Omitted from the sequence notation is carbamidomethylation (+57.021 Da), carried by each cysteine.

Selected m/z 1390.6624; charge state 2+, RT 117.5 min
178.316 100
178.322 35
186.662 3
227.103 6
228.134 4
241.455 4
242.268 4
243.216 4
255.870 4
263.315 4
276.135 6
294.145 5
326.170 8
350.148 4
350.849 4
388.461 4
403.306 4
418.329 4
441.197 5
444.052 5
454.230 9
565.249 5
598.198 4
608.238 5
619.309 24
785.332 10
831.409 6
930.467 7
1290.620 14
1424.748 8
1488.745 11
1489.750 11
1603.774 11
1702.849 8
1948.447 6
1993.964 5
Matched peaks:
y2 +QF 294.145
y5 +PEV 619.309
b7 831.409
b8 +V 930.467
b11 +TCV 1290.620
b13 +VV 1488.745
b14 +D 1603.774
b15 +V 1702.849
y2-H2O 276.135
b13-CH4SO 1424.748
internal-PEV 326.170
internal-DPEV 441.197
internal-PEVQ 454.230
b13 iso1 1489.750
Shortlist:
1. M(+15.99)ISRTPEVTCVVVDVSQEDPEVQF (prob. 90%)
Modifications: oxidation on M1; Precursor error: +2.1 ppm; Bonds covered: 8 of 23; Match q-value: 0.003; Measured neutral mass: 2779.310 Da; Residues the ladder does not order: M1-E7, T9-V11, S16-D19, P20-V22, Q23-F24

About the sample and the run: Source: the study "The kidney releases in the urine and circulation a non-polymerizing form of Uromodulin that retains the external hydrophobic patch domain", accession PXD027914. Organism of origin: Homo sapiens. Experimental condition: method: Orbitrap Fusion Lumos, chymotrypsin digest, EThcD. The digesting enzyme was chymotrypsin. Precursor fragmentation: HCD.